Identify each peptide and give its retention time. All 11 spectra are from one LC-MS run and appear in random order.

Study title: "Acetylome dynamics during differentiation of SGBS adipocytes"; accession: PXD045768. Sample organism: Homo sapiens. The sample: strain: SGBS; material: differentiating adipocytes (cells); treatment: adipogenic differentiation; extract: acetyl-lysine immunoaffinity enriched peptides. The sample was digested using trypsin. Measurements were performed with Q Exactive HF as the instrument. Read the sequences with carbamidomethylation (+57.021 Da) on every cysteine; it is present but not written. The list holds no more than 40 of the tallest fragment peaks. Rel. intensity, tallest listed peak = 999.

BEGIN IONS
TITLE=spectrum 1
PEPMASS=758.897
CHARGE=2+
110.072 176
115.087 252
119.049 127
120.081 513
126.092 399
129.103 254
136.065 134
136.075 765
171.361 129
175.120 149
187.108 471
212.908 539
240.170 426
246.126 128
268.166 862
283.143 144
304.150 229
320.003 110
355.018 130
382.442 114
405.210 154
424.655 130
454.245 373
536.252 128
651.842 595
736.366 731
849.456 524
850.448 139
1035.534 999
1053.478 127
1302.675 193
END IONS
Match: DVPK[Acetyl]WISIMTER
How sure: very strong
Runners-up: none
Ion assignments: 126.092 imm(K(ac)-NH3) | 175.120 y(1) | 187.108 a(2) | 240.170 PK[Acetyl]-CO internal | 268.166 PK[Acetyl] internal | 405.210 y(3) | 454.245 PK[Acetyl]W internal | 536.252 y(4) | 651.842 y(10) 2+ | 736.366 y(6) | 849.456 y(7) | 850.448 b(7)-H2O | 1035.534 y(8) | 1302.675 y(10)
RT: 101.7 min

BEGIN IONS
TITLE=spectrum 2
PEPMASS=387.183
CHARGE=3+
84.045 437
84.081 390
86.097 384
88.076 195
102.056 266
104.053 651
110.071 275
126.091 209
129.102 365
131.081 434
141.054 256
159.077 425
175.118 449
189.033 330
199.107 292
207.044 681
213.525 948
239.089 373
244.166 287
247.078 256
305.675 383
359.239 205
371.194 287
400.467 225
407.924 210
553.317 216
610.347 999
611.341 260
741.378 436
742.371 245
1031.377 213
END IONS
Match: TGEMMGGHAIR
How sure: very strong
Runners-up: none
Ion assignments: 84.045 imm(E-H2O) | 86.097 imm(L/I) | 102.056 imm(E) | 104.053 imm(M) | 110.071 imm(H) | 131.081 a(2) | 159.077 b(2) | 175.118 y(1) | 305.675 y(6) 2+ | 359.239 y(3) | 371.194 y(7) 2+ | 553.317 y(5) | 610.347 y(6) | 741.378 y(7)
RT: 19.9 min

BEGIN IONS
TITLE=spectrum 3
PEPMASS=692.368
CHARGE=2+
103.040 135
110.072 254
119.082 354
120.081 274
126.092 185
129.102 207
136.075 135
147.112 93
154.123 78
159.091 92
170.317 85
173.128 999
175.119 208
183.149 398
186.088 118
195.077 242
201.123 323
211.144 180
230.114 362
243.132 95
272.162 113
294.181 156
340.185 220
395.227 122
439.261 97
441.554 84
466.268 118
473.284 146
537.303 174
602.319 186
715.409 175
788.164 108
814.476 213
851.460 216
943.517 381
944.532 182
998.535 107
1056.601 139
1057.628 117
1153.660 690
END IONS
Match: SIANFTNVAATFK
How sure: very strong
Runners-up: none
Ion assignments: 120.081 imm(F) | 129.102 y(1)-H2O | 147.112 y(1) | 173.128 a(2) | 201.123 b(2) | 272.162 b(3) | 294.181 y(2) | 395.227 y(3) | 466.268 y(4) | 537.303 y(5) | 851.460 y(8) | 998.535 y(9)
RT: 70.0 min

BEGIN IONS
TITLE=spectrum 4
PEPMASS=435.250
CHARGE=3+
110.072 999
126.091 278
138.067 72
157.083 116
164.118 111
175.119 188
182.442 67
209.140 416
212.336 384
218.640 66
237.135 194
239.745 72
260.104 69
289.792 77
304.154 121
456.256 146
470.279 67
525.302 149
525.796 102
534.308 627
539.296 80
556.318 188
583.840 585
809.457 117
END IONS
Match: HVQLNRPNK[Acetyl]R
How sure: very strong
Runners-up: none
Ion assignments: 110.072 imm(H) | 126.091 imm(K(ac)-NH3) | 175.119 y(1) | 209.140 a(2) | 237.135 b(2) | 470.279 y(7) 2+ | 525.796 y(8)-NH3 2+ | 534.308 y(8) 2+ | 539.296 y(4)-NH3 | 556.318 y(4) | 583.840 y(9) 2+
RT: 13.1 min

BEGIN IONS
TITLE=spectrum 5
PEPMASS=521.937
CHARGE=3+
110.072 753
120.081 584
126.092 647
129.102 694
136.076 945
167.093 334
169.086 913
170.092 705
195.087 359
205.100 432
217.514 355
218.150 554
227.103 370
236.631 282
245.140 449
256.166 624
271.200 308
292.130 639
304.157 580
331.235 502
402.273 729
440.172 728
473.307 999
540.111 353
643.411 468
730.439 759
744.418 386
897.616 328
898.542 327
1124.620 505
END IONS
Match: NMGHPEPASGLAALAK
How sure: very strong
Runners-up: none
Ion assignments: 110.072 imm(H) | 129.102 y(1)-H2O | 218.150 y(2) | 256.166 LAA internal | 331.235 y(3) | 402.273 y(4) | 440.172 b(4) | 473.307 y(5) | 643.411 y(7) | 730.439 y(8) | 898.542 y(10) | 1124.620 y(12)
RT: 41.9 min

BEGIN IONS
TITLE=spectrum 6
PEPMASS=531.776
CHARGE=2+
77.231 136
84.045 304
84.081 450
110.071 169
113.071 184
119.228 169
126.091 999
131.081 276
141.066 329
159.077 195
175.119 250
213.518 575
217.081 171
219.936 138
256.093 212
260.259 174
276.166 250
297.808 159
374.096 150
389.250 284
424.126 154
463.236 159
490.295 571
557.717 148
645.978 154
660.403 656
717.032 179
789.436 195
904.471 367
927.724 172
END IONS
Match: GTDEK[Acetyl]TLTR
How sure: very strong
Runners-up: none
Ion assignments: 84.045 imm(E-H2O) | 126.091 imm(K(ac)-NH3) | 131.081 a(2) | 141.066 b(2)-H2O | 159.077 b(2) | 175.119 y(1) | 217.081 TD internal | 256.093 b(3)-H2O | 276.166 y(2) | 389.250 y(3) | 490.295 y(4) | 660.403 y(5) | 789.436 y(6) | 904.471 y(7)
RT: 21.1 min

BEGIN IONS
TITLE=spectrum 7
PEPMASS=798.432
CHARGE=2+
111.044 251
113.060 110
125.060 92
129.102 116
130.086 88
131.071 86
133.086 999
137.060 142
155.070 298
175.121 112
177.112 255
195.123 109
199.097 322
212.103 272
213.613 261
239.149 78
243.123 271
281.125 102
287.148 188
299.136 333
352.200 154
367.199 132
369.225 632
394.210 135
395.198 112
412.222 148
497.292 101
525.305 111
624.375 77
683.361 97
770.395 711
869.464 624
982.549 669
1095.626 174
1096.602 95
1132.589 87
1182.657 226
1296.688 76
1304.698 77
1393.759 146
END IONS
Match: TTPNSLLVSWQPPR
How sure: very strong
Runners-up: none
Ion assignments: 175.121 y(1) | 212.103 PN internal | 281.125 PNS-H2O internal | 299.136 PNS internal | 352.200 y(3)-NH3 | 369.225 y(3) | 412.222 PNSL internal | 497.292 y(4) | 525.305 PNSLL internal | 624.375 PNSLLV internal | 683.361 y(5) | 770.395 y(6) | 869.464 y(7) | 982.549 y(8) | 1095.626 y(9) | 1182.657 y(10) | 1296.688 y(11) | 1393.759 y(12)
RT: 73.9 min

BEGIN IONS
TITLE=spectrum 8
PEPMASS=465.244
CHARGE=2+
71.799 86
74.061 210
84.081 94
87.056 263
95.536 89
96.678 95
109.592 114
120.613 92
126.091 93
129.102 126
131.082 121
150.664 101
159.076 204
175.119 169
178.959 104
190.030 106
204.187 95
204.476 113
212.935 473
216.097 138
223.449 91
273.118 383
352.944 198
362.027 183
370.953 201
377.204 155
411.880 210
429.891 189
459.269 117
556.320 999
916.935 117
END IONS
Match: TGNTPGQVR
How sure: very strong
Runners-up: none
Ion assignments: 74.061 a(1) | 87.056 imm(N) | 131.082 a(2) | 159.076 b(2) | 175.119 y(1) | 216.097 NT internal | 273.118 b(3) | 377.204 y(7)-H2O 2+ | 459.269 y(4) | 556.320 y(5)
RT: 10.2 min

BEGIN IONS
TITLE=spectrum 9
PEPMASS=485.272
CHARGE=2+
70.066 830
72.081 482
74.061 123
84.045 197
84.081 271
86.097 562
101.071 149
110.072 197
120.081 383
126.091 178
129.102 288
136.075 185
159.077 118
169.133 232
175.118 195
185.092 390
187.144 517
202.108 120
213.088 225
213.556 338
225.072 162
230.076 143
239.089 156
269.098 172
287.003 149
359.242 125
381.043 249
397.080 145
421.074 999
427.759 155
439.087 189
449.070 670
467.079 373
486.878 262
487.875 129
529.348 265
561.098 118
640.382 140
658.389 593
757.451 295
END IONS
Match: DPVEK[Acetyl]ALR
How sure: very strong
Runners-up: none
Ion assignments: 70.066 imm(P) | 72.081 imm(V) | 84.045 imm(E-H2O) | 86.097 imm(L/I) | 126.091 imm(K(ac)-NH3) | 175.118 y(1) | 185.092 a(2) | 213.088 b(2) | 359.242 y(3) | 427.759 y(7) 2+ | 529.348 y(4) | 640.382 y(5)-H2O | 658.389 y(5) | 757.451 y(6)
RT: 39.5 min

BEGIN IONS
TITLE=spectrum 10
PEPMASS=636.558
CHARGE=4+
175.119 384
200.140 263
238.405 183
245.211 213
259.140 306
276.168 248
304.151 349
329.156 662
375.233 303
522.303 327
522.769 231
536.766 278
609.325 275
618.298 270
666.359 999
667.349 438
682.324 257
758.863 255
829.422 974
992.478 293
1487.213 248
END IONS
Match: NIDHLHVGWYQSTYYGSFVTR
How sure: very strong
Runners-up: none
Ion assignments: 175.119 y(1) | 200.140 a(2) | 259.140 y(2)-NH3 | 276.168 y(2) | 375.233 y(3) | 522.303 y(4) | 536.766 b(9) 2+ | 609.325 y(5) | 618.298 b(10) 2+ | 666.359 y(6) | 682.324 b(11) 2+ | 829.422 b(7) | 992.478 y(8)
RT: 71.3 min

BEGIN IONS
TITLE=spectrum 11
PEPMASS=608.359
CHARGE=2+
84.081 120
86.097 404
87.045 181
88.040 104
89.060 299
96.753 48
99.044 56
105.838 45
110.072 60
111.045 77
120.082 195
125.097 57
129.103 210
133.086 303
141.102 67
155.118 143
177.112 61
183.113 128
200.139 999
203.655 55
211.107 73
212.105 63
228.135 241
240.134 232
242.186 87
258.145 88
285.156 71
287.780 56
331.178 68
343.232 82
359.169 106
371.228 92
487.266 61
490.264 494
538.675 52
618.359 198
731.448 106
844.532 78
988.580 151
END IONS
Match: NLGSLLKPGGFL
How sure: very strong
Runners-up: none
Ion assignments: 84.081 imm(K-NH3) | 86.097 imm(L/I) | 120.082 imm(F) | 200.139 a(2) | 211.107 b(2)-NH3 | 212.105 PGG internal | 228.135 b(2) | 240.134 LGS-H2O internal | 242.186 LK internal | 258.145 LGS internal | 285.156 b(3) | 359.169 PGGF internal | 371.228 LGSL internal | 490.264 y(5) | 618.359 y(6) | 731.448 y(7) | 844.532 y(8) | 988.580 y(10)
RT: 85.1 min